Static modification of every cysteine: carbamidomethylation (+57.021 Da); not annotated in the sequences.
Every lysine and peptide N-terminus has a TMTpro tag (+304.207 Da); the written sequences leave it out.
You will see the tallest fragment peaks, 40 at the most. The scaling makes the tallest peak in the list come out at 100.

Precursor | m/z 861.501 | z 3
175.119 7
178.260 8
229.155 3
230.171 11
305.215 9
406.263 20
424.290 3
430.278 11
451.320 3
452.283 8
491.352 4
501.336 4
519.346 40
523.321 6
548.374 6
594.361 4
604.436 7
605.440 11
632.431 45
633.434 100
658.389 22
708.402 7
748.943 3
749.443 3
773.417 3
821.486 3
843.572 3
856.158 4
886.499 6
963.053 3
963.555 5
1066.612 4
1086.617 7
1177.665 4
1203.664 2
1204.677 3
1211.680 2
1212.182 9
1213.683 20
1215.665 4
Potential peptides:
* FAANINKESIIDVEGVVR (secure, 99%)
Chemical formula: C103[13C]14H194N26[15N]4O34 | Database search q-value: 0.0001 | Protein: Aspartate--tRNA ligase, cytoplasmic (Dars1, Q922B2) | Protein's organism: Mus musculus | Order not fixed by the main ion series: N6-K7, S9-I10, V13-E14, G15-V17
Fragment matches:
175.119 7 y1
178.260 8 ?
229.155 3 ?
230.171 11 ?
305.215 9 tag ion
406.263 20 ?
424.290 3 a1
430.278 11 y4
451.320 3 ?
452.283 8 b1
491.352 4 ?
501.336 4 ?
519.346 40 ?
523.321 6 b2
548.374 6 ?
594.361 4 b3
604.436 7 ?
605.440 11 ?
632.431 45 ?
633.434 100 ?
658.389 22 y6
708.402 7 b4
748.943 3 b8^2
749.443 3 b8^2 isotope
773.417 3 y7
821.486 3 b5
843.572 3 ?
856.158 4 ?
886.499 6 y8
963.053 3 b12^2
963.555 5 b12^2 isotope
1066.612 4 ?
1086.617 7 y10
1177.665 4 ?
1203.664 2 ?
1204.677 3 ?
1211.680 2 ?
1212.182 9 ?
1213.683 20 ?
1215.665 4 y11

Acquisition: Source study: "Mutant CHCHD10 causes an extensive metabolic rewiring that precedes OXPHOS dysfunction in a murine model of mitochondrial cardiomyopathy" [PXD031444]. Sample origin: Mus musculus. Experimental condition: material: heart. Digestion of the proteins employed trypsin. The mass spectrometer used was Orbitrap Fusion Lumos, with HCD as the fragmentation method.